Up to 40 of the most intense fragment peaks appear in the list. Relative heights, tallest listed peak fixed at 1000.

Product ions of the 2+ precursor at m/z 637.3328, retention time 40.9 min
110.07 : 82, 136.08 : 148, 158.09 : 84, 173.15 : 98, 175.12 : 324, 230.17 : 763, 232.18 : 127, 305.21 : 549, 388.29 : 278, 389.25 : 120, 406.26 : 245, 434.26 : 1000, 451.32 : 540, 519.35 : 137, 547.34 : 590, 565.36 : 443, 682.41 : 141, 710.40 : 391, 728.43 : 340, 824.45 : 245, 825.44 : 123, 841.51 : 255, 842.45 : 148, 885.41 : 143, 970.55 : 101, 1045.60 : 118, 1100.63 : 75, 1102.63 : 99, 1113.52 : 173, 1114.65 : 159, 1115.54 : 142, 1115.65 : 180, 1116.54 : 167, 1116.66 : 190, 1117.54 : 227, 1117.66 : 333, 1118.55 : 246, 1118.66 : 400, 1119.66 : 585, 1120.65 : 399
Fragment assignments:
158.09	y1-NH3
175.12	y1
305.21	cleaved tag
389.25	y3
885.41	b5
ID: [+304.2071]-FC[+57.0215]SGEITR, 90%
Formula: C48[13C]7H89N13[15N]2O17S; Theoretical neutral mass: 1272.6457 Da; Mass error: +4.2 ppm; Intensity explained: 11%; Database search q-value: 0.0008; Precursor neutral mass: 1272.651 Da

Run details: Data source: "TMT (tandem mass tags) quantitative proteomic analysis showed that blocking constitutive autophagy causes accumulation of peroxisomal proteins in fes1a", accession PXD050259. Sampled organism(s): Arabidopsis thaliana. Recorded for this sample: material: seedlings; medium: MS solid medium. Digestion was done with trypsin. MS2 spectra: HCD, acquired on Q Exactive HF.